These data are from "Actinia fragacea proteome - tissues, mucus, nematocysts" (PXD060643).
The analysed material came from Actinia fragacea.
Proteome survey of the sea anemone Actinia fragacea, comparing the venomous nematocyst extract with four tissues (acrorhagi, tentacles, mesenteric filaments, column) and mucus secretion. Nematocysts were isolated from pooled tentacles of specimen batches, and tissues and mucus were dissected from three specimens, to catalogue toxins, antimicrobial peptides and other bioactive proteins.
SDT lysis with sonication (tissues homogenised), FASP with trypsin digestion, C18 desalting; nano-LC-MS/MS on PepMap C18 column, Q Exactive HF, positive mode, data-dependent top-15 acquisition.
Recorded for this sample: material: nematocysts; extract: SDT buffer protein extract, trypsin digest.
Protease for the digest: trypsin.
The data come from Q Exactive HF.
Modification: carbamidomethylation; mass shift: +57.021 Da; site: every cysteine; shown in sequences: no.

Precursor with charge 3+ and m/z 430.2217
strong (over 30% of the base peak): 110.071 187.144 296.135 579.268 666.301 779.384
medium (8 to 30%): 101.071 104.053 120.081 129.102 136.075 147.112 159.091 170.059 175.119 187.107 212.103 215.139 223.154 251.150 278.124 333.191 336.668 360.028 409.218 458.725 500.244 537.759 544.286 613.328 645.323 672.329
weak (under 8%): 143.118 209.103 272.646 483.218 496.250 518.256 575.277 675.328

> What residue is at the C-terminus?
Arginine (R).

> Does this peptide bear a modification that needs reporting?
Negative.

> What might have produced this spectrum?
TLSAHLSPCFR
Confidence: 99%

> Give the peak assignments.
immonium H 110.071; immonium F 120.081; y1 175.119; a2 187.144; AH internal 209.103; b2 215.139; HL-CO internal 223.154; HL internal 251.150; SAH-H2O internal 278.124; SAH internal 296.135; LSAH internal 409.218; y7²⁺ 458.725; y9²⁺ 537.759; y4 579.268; y5 666.301; y6 779.384

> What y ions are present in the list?
y1, y4, y5, y6, y7 and y9.

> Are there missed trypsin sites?
No site was missed.

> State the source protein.
Small ribosomal subunit protein uS17 (LOC116298382, A0A6P8ICF9, Actinia tenebrosa), residues 107 to 117.

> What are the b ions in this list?
b2.